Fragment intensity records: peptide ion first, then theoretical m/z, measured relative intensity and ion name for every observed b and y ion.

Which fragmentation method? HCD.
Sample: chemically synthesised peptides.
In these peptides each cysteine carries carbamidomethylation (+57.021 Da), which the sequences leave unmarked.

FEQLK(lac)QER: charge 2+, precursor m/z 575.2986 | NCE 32
175.119,540 y1
277.118,423 b2
304.162,166 y2
316.672,59 y4++
373.214,31 y5++
405.177,227 b3
432.220,517 y3
437.243,49 y6++
488.243,17 b7++
632.336,681 y4
718.377,33 b5
745.420,589 y5
846.436,6 b6
873.479,1000 y6
1002.521,159 y7

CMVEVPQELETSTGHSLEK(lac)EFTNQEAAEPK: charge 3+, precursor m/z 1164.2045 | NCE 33
147.113,142 y1
244.166,668 y2
373.208,92 y3
444.245,160 y4
515.282,262 y5
644.325,143 y6
772.384,57 y7
886.427,97 y8
987.474,157 y9
1088.014,36 y19++
1134.543,189 y10
1138.537,115 y20++
1259.601,96 y22++
1263.585,217 y11
1324.122,67 y23++
1436.678,1000 y25++
1463.701,122 y12
1486.212,107 y26++
1550.733,65 y27++
1592.744,106 y13
1705.828,70 y14
1792.860,130 y15
1929.919,83 y16

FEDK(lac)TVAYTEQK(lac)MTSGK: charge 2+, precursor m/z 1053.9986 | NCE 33
147.113,90 y1
204.134,157 y2
277.118,291 b2
291.166,335 y3
392.145,249 b3
392.214,438 y4
523.254,417 y5
564.266,67 b9++
592.261,173 b4
693.309,142 b5
723.371,446 y6
851.429,193 y7
863.415,65 b7
980.464,231 y16++
980.472,231 y8
1081.519,623 y9
1244.583,730 y10
1315.620,1000 y11
1414.688,386 y12
1515.736,306 y13
1816.831,81 b14

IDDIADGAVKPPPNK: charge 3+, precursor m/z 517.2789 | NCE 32
131.081,128 y2++
147.113,271 y1
228.134,55 y4++
229.118,1000 b2
261.156,12 y2
344.145,246 b3
358.208,107 y3
425.761,22 y8++
454.272,47 y9++
455.261,131 y4
457.229,27 b4
499.761,26 b10++
511.785,15 y10++
528.266,15 b5
547.304,122 y11++
552.314,542 y5
603.846,59 y12++
643.293,20 b6
661.359,301 y13++
680.409,144 y6
702.362,70 b14++
718.873,69 y14++
850.515,34 y8
907.536,78 y9
1022.563,49 y10
1093.600,37 y11

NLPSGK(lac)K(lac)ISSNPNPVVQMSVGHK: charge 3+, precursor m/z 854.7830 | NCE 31
147.113,450 y1
228.134,368 b2
284.172,200 y2
325.187,151 b3
335.182,53 b6++
341.193,242 y3
412.219,35 b4
435.240,13 b7++
440.262,41 y4
527.294,259 y5
535.298,28 b9++
541.295,542 y10++
646.843,195 y12++
658.334,116 y6
669.357,205 b6
684.362,10 b12++
741.383,328 b13++
747.380,62 y14++
786.393,256 y7
839.444,138 b15++
847.438,75 y16++
869.473,246 b7
885.461,158 y8
982.557,49 b8
1047.554,30 y18++
1069.589,9 b9
1076.065,34 y19++
1081.582,1000 y10
1119.581,18 y20++
1156.621,33 b10
1168.107,448 y21++
1195.625,25 y11
1270.664,115 b11
1292.678,235 y12
1481.759,68 b13
1580.785,135 y15

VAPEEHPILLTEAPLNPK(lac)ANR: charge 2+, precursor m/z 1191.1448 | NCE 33
171.113,84 b2
175.119,361 y1
289.162,51 y2
360.199,87 y3
657.368,553 y5
771.411,149 y6
873.446,214 b8
981.548,881 y8
986.531,259 b9
1052.585,680 y9
1099.615,172 b10
1106.092,603 y19++
1141.611,145 y20++
1181.627,370 y10
1282.675,1000 y11
1329.705,79 b12
1395.759,736 y12
1400.742,118 b13
1508.843,579 y13

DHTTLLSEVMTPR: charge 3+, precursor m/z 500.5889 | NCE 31
127.050,4 b2++
175.119,762 y1
252.634,28 y4++
253.093,130 b2
272.172,260 y2
354.141,86 b3
373.219,452 y3
384.698,4 b7++
455.188,229 b4
498.753,17 b9++
504.260,1000 y4
523.289,4 y9++
568.273,244 b5
603.328,645 y5
663.324,875 b12++
681.357,256 b6
732.371,112 y6
768.389,75 b7
819.403,259 y7
897.431,149 b8
932.487,5 y8
996.500,34 b9

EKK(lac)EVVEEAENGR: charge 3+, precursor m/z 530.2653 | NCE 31
175.119,1000 y1
232.140,113 y2
238.117,46 y4++
258.145,341 b2
273.635,47 y5++
343.690,20 b5++
346.183,321 y3
393.224,183 b6++
452.212,36 y8++
457.745,52 b7++
475.226,414 y4
546.263,279 y5
675.306,534 y6
686.372,317 b5
730.373,227 y12++
785.440,194 b6
804.348,448 y7
903.417,28 y8
1043.526,22 b8

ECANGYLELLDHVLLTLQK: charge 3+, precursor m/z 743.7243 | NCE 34
138.089,35 y2++
147.113,707 y1
275.171,567 y2
290.081,704 b2
361.118,122 b3
388.255,534 y3
476.303,213 y8++
489.303,893 y4
533.816,128 y9++
590.358,220 y10++
602.387,503 y5
646.900,347 y11++
711.422,654 y12++
715.471,1000 y6
767.964,661 y13++
814.540,472 y7
849.495,149 y14++
878.006,426 y15++
935.028,153 y16++
951.599,642 y8
970.546,177 y17++
1066.625,872 y9
1179.710,898 y10
1292.794,524 y11
1421.836,465 y12
1534.920,212 y13

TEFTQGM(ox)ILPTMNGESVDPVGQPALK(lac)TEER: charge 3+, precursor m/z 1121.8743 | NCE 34
175.119,358 y1
231.098,172 b2
304.162,149 y2
378.166,92 b3
508.275,55 y8++
534.252,195 y4
734.368,150 y5
847.452,100 y6
924.413,91 b8
1015.542,1000 y8
1200.622,513 y10
1235.598,61 b11
1396.743,608 y12
1511.770,215 y13

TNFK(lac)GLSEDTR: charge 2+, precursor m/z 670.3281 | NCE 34
175.119,139 y1
216.098,462 b2
276.167,516 y2
363.166,123 b3
391.194,43 y3
489.249,29 y8++
520.236,44 y4
562.783,18 y9++
563.282,22 b4
607.268,227 y5
620.304,14 b5
720.352,122 y6
733.388,29 b6
777.374,1000 y7
977.490,397 y8
1124.558,314 y9
1238.601,11 y10

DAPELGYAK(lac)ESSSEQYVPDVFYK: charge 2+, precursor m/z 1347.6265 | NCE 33
147.113,111 y1
284.124,58 b3
310.176,220 y2
413.167,95 b4
457.245,195 y3
556.313,179 y4
583.272,60 b6
746.336,68 b7
768.393,1000 y6
817.373,43 b8
867.461,148 y7
1017.489,44 b9
1030.524,40 y8
1461.690,50 y12

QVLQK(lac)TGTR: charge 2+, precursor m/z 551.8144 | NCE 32
175.119,263 y1
228.134,290 b2
276.167,38 y2
317.680,8 y5++
333.188,222 y3
341.218,122 b3
381.709,108 y6++
414.235,90 b7++
434.236,523 y4
438.251,189 y7++
469.277,33 b4
487.785,5 y8++
634.352,515 y5
669.393,3 b5
762.410,646 y6
827.462,3 b7
875.495,1000 y7
974.563,56 y8

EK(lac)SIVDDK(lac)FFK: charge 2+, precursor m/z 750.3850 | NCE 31
147.113,474 y1
294.181,256 y2
330.166,561 b2
417.198,424 b3
430.206,108 b7++
436.213,18 y6++
441.250,289 y3
603.798,13 b9++
641.366,321 y4
756.393,250 y5
871.420,672 y6
970.488,908 y7
1083.572,327 y8
1170.604,1000 y9